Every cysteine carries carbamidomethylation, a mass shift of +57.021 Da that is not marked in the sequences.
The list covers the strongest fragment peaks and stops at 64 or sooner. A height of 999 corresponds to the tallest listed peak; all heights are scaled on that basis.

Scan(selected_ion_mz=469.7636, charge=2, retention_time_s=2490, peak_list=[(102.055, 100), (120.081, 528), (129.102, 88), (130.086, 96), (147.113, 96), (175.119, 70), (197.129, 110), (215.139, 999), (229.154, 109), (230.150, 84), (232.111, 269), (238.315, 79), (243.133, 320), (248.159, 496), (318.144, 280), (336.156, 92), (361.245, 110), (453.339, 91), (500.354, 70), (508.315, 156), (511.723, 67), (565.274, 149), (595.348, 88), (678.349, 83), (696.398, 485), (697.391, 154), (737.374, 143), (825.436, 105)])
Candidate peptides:
- LETSFITK	near certain
Modified residues: none; Formula: C43H71N9O14; Calculated monoisotopic mass: 937.5120 Da; Intensity explained: 75%; Bond coverage: 7 of 7; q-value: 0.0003
Fragment assignments:
| m/z | ion |
|---|---|
| 102.055 | Imm-E |
| 120.081 | Imm-F |
| 129.102 | y(1)-H2O+ |
| 130.086 | y(1)-NH3+ |
| 147.113 | y(1)+ |
| 215.139 | a(2)+ |
| 230.150 | y(2)-H2O+ |
| 243.133 | b(2)+ |
| 248.159 | y(2)+ |
| 318.144 | internal TSF-H2O |
| 336.156 | internal TSF |
| 361.245 | y(3)+ |
| 508.315 | y(4)+ |
| 595.348 | y(5)+ |
| 696.398 | y(6)+ |
| 825.436 | y(7)+ |

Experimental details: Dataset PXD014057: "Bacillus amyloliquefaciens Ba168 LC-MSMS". The sample originates from Bacillus amyloliquefaciens. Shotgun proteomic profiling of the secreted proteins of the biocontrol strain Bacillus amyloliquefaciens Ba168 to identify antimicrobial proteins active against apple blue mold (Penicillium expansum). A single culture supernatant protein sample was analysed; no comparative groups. Recorded for this sample: strain: Ba168 (CGMCC 6462); material: culture supernatant proteins; medium: inorganic nitrogen medium (glucose, ammonium sulfate); time: 72 h; extract: ammonium sulfate precipitate, tryptic digest. Protease used: trypsin. The data come from Q Exactive.